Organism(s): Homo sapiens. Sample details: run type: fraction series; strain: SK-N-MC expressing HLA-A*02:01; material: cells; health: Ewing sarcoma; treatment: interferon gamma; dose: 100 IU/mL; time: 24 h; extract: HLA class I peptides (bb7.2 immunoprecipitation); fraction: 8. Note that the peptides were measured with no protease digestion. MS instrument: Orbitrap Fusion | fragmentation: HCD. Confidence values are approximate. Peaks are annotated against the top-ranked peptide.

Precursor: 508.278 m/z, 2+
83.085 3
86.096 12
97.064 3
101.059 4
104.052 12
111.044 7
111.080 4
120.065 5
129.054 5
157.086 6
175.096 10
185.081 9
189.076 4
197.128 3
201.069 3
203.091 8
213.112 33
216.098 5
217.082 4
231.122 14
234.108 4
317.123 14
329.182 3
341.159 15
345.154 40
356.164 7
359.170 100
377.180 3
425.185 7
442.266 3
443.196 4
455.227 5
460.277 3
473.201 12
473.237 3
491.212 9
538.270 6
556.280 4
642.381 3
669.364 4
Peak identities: 120.065 -> y1, 234.108 -> y2, 460.277 -> y4, 356.164 -> b3, 443.196 -> b4, 556.280 -> b5, 669.364 -> b6, 216.098 -> y2-18, 217.082 -> y2-17, 329.182 -> y3-18, 442.266 -> y4-18, 642.381 -> y6-18, 425.185 -> b4-18, 538.270 -> b5-18, 197.128 -> a2, 86.096 -> imm L/I, 104.052 -> imm M
Assignment: (pyro)-QLMSLIINT (near certain)
Calculated mass: 1014.5420 Da
Bonds covered: 6 of 8
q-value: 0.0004
Residues the ladder does not order: Q1-M3